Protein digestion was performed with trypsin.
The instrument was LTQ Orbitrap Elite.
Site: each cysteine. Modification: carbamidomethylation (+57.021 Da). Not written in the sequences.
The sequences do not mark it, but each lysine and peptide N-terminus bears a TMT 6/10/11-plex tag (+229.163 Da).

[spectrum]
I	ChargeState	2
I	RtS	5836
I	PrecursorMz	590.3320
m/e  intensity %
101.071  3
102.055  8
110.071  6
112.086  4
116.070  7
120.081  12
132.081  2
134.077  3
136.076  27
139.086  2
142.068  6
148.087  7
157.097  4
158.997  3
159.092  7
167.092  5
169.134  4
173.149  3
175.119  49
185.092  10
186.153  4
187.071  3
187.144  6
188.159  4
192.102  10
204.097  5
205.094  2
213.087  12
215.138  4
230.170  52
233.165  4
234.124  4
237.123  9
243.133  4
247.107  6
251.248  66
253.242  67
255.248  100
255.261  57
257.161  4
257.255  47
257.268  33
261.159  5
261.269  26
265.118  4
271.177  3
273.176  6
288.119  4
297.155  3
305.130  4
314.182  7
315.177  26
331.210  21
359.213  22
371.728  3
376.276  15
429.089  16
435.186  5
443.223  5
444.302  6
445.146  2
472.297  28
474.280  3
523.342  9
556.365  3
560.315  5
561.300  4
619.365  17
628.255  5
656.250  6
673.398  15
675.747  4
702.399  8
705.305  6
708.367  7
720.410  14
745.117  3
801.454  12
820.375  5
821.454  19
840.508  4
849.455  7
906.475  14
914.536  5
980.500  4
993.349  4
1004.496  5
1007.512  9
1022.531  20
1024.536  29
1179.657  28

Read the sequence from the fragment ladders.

Precursor (2+) at m/z 590.3320: neutral mass 1178.649 Da.

With water plus a proton (19.018) as the starting point, the y ladder from the C-terminus reads:
y1 175.119: +156.101 = R
y? 331.210: +156.091 = possibly R, or G + V
y? 561.300: +230.090 = possibly E + T, or M + V
y? 708.367: +147.067 = F
y? 821.454: +113.087 = L/I
Final y -> MH+: 358.20 = E with the terminal +229.16

b series, N-terminal end first, starting from the mass of a proton (1.007):
b1 359.213: +358.206 = E with the terminal +229.16
b2 472.297: +113.084 = L/I
b3 619.365: +147.068 = F
b4 720.410: +101.045 = T
b5 849.455: +129.045 = E
b6 906.475: +57.020 = G
Beyond the last b ion, up to the whole peptide (MH+, less water): 255.17 = possibly R + V

b 906.475 plus y 175.119 differs from the neutral mass plus two protons by 99.07 = V

The peptide assignment is ELFTEGVR, for which the calculated mass is 1178.650 Da. Telling L from I takes more than these masses.

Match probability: 0.99
Peak identities:
mz,ion
230.170,intact tag
175.119,y1
472.297,b2
1179.657,precursor
359.213,b1
331.210,y3
821.454,y7
619.365,b3
720.410,b4
906.475,b6
120.081,immonium F
102.055,immonium E
702.399,b4-H2O
314.182,y3-NH3
849.455,b5
708.367,y6
444.302,a2
443.223,y4-NH3
435.186,int. FTEG
561.300,y5
257.161,y2-NH3
112.086,immonium R-NH3
288.119,int. TEG